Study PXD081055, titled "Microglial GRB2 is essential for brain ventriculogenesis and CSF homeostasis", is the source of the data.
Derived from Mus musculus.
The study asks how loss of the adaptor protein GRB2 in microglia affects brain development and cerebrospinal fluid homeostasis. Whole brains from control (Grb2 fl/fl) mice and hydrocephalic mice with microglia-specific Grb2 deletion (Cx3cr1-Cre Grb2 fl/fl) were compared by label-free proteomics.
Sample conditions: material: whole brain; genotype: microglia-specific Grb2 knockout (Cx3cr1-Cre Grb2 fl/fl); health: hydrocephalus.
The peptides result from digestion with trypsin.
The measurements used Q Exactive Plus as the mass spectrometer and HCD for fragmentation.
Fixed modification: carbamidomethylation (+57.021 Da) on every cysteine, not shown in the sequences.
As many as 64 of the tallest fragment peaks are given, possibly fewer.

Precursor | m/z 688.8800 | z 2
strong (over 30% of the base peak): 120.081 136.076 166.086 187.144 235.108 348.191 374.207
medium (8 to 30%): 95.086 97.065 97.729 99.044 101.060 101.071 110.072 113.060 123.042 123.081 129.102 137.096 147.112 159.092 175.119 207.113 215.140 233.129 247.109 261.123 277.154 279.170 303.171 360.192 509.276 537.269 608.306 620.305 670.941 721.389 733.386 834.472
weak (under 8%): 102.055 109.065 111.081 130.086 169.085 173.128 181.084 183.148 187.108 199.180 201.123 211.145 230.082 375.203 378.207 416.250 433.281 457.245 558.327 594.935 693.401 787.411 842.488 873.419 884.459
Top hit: YALLPYLYTLF
Chance of being right: 0.99
Mods: none | Elemental formula: C72H101N11O16 | Mass error: +1.9 ppm | Explained intensity: 59% | Bond coverage: 7 of 10 | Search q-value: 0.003 | Source protein: Lysosomal alpha-glucosidase (Gaa, P70699) | Precursor neutral mass: 1375.745 Da | Peptide ends: one end was not made by the enzyme
Matched peaks: imm. F (120.081), imm. Y (136.076), b2 (235.108), int(LPY) (374.207), b3 (348.191), y1 (166.086), int(TL-CO) (187.144), int(PY) (261.123), a2 (207.113), y2 (279.170), b6 (721.389), int(TL) (215.140), int(PY-CO) (233.129), int(PYLY) (537.269), b7 (834.472), int(YL) (277.154), int(LP) (211.145), b5 (558.327), int(LP-CO) (183.148)